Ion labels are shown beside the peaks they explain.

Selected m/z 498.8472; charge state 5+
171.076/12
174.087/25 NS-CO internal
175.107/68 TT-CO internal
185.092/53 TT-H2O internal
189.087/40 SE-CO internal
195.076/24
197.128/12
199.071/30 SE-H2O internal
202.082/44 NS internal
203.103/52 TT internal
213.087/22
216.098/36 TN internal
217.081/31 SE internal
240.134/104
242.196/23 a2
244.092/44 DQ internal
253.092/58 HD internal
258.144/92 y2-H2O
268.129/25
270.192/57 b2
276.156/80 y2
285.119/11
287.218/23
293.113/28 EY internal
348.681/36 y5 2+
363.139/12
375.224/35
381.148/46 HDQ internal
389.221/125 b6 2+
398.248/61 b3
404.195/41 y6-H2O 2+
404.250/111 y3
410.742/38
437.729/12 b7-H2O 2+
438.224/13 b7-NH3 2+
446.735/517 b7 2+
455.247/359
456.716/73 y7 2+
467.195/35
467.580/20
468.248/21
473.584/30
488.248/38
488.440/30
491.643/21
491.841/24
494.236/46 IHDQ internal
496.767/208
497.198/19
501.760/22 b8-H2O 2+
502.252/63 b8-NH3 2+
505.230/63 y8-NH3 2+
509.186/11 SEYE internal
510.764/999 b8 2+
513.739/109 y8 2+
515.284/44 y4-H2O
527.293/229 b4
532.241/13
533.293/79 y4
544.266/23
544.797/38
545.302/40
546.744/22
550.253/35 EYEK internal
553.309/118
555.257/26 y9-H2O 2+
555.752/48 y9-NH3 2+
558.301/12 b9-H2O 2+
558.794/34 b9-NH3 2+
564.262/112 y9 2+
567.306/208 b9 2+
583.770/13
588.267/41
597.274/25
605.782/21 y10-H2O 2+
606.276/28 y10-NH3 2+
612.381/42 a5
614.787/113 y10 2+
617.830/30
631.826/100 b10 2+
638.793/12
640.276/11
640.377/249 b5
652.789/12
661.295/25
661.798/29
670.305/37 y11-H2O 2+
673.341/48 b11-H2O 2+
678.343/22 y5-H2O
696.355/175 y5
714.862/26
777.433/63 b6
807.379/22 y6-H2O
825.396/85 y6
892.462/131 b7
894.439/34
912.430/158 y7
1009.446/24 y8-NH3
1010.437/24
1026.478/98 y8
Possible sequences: {"RIQEIHDQLETTNSEYEKEK": "confident, 99%"}
Modified residues: none; Mass error: -1.5 ppm; Share of listed intensity explained: 76%; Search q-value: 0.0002; Protein's organism: Xenopus laevis; Observed mass: 2489.200 Da; Order not shown by the fragments: R1-I2, E19-K20

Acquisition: Taxonomy: Xenopus laevis. The peptides result from digestion with trypsin. Note that the instrument was Q Exactive Plus.